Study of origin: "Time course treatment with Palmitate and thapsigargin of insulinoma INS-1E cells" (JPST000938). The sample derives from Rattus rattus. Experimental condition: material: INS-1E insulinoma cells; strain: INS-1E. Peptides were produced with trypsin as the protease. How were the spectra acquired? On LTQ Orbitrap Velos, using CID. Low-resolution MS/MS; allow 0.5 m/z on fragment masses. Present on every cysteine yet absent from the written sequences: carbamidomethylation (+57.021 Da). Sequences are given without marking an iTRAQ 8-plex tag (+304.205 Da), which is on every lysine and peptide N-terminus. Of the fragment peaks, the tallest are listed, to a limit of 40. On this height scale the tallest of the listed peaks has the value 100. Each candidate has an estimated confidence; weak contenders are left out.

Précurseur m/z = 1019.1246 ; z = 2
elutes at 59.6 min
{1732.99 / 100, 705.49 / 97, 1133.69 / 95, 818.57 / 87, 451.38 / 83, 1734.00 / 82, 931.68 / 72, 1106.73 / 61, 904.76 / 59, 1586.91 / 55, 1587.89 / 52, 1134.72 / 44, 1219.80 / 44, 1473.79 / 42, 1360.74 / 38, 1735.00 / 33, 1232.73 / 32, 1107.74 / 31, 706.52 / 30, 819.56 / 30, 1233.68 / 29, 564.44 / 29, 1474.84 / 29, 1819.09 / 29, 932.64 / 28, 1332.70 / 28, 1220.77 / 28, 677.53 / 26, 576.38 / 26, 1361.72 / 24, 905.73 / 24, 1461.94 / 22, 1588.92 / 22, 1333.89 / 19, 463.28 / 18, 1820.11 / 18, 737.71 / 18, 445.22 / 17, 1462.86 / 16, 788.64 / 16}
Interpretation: GTIEILSDVQLIK
Assignment confidence: very high, 99%
Modifications: only the fixed ones; Precursor error: +0.2 ppm; Matched intensity: 79%; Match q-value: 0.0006
Annotation:
{1732.99 / 100 <unknown>, 705.49 / 97 <b4+>, 1133.69 / 95 <b8+>, 818.57 / 87 <b5+>, 451.38 / 83 <y1+>, 1734.00 / 82 <unknown>, 931.68 / 72 <b6+>, 1106.73 / 61 <y7+>, 904.76 / 59 <y5+>, 1586.91 / 55 <b12+>, 1587.89 / 52 <b12+ iso1>, 1134.72 / 44 <b8+ iso1>, 1219.80 / 44 <y8+>, 1473.79 / 42 <b11+>, 1360.74 / 38 <b10+>, 1735.00 / 33 <unknown>, 1232.73 / 32 <b9+>, 1107.74 / 31 <y7+ iso1>, 706.52 / 30 <b4+ iso1>, 819.56 / 30 <b5+ iso1>, 1233.68 / 29 <b9+ iso1>, 564.44 / 29 <y2+>, 1474.84 / 29 <b11+ iso1>, 1819.09 / 29 <unknown>, 932.64 / 28 <b6+ iso1>, 1332.70 / 28 <y9+ or a10+>, 1220.77 / 28 <y8+ iso1>, 677.53 / 26 <y3+>, 576.38 / 26 <b3+>, 1361.72 / 24 <b10+ iso1>, 905.73 / 24 <y5+ iso1>, 1461.94 / 22 <y10+>, 1588.92 / 22 <unknown>, 1333.89 / 19 <unknown>, 463.28 / 18 <b2+>, 1820.11 / 18 <unknown>, 737.71 / 18 <unknown>, 445.22 / 17 <b2-H2O+>, 1462.86 / 16 <y10+ iso1>, 788.64 / 16 <unknown>}